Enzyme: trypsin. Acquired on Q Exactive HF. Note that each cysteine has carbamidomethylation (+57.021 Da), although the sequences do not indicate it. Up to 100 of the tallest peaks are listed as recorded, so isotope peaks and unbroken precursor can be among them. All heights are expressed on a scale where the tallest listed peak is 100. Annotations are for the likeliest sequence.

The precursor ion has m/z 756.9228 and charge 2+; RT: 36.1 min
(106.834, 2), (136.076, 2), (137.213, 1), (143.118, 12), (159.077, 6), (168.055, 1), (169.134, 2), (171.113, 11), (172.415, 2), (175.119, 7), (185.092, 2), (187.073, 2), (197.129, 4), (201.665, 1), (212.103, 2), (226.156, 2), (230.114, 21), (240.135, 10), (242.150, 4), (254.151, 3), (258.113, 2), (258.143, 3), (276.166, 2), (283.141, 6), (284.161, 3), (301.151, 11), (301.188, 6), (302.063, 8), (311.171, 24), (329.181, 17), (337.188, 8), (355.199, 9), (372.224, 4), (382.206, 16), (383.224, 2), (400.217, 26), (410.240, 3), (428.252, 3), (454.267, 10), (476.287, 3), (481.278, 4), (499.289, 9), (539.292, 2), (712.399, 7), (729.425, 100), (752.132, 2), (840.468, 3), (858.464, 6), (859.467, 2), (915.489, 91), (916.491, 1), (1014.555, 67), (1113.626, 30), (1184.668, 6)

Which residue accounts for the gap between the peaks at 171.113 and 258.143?
The residue matching the gap of 87.030 is serine (S), residue mass 87.032.

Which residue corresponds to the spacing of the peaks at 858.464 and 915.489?
Gap 57.025: glycine (G), residue mass 57.021.

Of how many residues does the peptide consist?
The peptide has 16 residues.

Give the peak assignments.
y1 at 175.119, y2 at 276.166, y4 at 476.287, y7 at 729.425, y8 at 858.464, y9 at 915.489, y10 at 1014.555, y11 at 1113.626, y12 at 1184.668, b2 at 171.113, b3 at 258.143, b4 at 329.181, b5 at 400.217, b6 at 499.289, y7-NH3 at 712.399, y8-H2O at 840.468, b3-H2O at 240.135, b4-H2O at 311.171, b5-H2O at 382.206, b6-H2O at 481.278, a2 at 143.118, a4 at 301.188, a5 at 372.224, internal SA at 159.077, internal GE at 187.073, internal SAA-H2O at 212.103, internal SAA at 230.114, internal AAV at 242.150, internal PGV at 254.151, internal PGVT at 355.199, internal PGVTV at 454.267, y8 iso1 at 859.467, y9 iso1 at 916.491

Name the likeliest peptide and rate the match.
- AVSAAVVGEPGVTVTR (high)

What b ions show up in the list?
b2, b3, b4, b5 and b6.